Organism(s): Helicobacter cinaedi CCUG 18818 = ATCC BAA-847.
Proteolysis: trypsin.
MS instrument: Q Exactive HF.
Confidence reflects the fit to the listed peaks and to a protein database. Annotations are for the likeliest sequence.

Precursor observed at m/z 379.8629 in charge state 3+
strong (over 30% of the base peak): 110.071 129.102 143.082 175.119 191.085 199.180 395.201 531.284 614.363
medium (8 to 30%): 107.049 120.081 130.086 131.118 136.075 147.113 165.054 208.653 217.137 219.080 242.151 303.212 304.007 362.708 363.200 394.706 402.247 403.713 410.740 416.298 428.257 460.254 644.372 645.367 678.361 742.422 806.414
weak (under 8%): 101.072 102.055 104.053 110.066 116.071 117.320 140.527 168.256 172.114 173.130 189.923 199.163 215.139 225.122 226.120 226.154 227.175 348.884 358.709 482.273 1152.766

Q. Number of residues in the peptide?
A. 9 amino acid residues.

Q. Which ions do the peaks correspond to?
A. y1 175.12, y2 303.21, y3 416.30, y3 2+ 208.65, y5 678.36, y6 806.41, y6 2+ 403.71, y7 2+ 460.25, b2 219.08, y5-CH4SO 614.36, y6-CH4SO 742.42, y6-H2O 2+ 394.71, y6-NH3 2+ 395.20, y7-CH4SO 2+ 428.26, a2 191.09, imm(Q) 101.07, imm(M) 104.05

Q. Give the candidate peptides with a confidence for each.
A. SMIQM(+15.99)DIKR
Estimated confidence: 99%

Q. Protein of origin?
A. Flagellin (flaA_1, A0AAI8MLL7), residues 110 to 118.